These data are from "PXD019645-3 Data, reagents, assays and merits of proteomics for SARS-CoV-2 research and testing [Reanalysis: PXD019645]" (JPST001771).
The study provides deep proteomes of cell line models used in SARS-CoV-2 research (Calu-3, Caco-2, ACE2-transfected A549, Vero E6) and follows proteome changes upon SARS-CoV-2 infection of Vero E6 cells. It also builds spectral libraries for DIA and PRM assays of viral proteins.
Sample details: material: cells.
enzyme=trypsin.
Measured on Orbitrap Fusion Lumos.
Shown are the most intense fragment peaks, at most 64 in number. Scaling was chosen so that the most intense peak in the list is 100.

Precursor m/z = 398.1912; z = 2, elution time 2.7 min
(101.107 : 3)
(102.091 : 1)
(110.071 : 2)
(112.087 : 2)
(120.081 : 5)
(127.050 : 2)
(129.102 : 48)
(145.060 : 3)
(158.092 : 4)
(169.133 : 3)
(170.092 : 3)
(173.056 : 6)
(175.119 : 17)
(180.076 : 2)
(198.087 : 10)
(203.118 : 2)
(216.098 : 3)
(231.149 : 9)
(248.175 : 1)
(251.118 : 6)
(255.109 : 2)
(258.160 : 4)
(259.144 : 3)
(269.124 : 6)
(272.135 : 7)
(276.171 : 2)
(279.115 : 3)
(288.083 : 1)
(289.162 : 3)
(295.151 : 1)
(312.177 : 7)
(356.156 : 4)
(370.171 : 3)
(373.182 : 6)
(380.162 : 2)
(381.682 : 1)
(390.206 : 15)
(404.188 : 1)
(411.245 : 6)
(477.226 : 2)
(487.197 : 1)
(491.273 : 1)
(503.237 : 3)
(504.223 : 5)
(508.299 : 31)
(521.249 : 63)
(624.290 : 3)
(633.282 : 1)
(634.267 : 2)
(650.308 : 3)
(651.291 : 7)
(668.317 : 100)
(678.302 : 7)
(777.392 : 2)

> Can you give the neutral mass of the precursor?
794.368 Da; that is (m/z − 1.00728) times 2.

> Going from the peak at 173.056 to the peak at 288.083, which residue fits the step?
The residue mass of aspartate (D) is 115.027, which matches the gap of 115.027.

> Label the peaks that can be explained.
110.071 [imm. H], 112.087 [imm. R-NH3], 145.060 [a2], 158.092 [y1-NH3], 173.056 [b2], 175.119 [y1], 288.083 [b3], 295.151 [y2-NH3], 312.177 [y2], 411.245 [y3], 491.273 [y4-NH3], 508.299 [y4]

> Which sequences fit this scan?
- DGDPVHR [0.98]